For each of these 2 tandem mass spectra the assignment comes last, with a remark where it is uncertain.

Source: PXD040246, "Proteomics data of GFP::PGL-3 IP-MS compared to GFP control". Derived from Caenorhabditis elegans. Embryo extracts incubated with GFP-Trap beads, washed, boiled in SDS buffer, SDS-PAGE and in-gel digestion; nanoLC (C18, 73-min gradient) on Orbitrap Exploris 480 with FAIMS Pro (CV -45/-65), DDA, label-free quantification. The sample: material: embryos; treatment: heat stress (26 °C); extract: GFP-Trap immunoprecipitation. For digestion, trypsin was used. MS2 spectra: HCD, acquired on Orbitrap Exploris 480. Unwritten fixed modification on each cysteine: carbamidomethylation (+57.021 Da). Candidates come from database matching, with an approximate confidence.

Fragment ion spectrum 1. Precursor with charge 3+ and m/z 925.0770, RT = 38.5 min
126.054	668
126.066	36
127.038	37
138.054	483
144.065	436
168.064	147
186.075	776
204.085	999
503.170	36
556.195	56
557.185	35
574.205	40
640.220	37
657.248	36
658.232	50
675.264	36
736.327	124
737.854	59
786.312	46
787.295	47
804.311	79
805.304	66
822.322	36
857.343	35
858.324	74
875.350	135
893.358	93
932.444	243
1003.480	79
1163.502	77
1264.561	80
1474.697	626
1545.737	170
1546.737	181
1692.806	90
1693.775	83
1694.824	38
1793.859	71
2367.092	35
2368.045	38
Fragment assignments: nothing assigned
Best match: no reliable match

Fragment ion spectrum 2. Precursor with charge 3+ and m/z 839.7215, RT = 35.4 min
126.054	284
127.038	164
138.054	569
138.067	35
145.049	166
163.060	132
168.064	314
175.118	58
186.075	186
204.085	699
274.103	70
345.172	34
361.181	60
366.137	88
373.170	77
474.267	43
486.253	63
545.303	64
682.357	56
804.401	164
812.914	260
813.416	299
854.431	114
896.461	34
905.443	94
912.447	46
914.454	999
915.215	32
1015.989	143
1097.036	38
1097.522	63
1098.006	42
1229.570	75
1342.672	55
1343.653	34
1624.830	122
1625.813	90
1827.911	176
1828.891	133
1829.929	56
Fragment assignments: 175.118 y1, 361.181 y3, 474.267 y4, 545.303 y5, 682.357 y6, 912.447 y8, 274.103 b3, 373.170 b4, 486.253 b5, 345.172 a4, 138.054 oxonium HexNAc fragment, 168.064 oxonium HexNAc-2H2O, 186.075 oxonium HexNAc-H2O, 204.085 oxonium HexNAc, 366.137 oxonium HexHexNAc, 812.914 Y0 2+, 914.454 Y1 2+, 1015.989 Y2 2+, 1624.830 Y0, 1827.911 Y1, 813.416 Y0 2+ isotope
Best match: SADVLLN(HexNAc2Hex3)ETHALADR
Posterior probability: 90%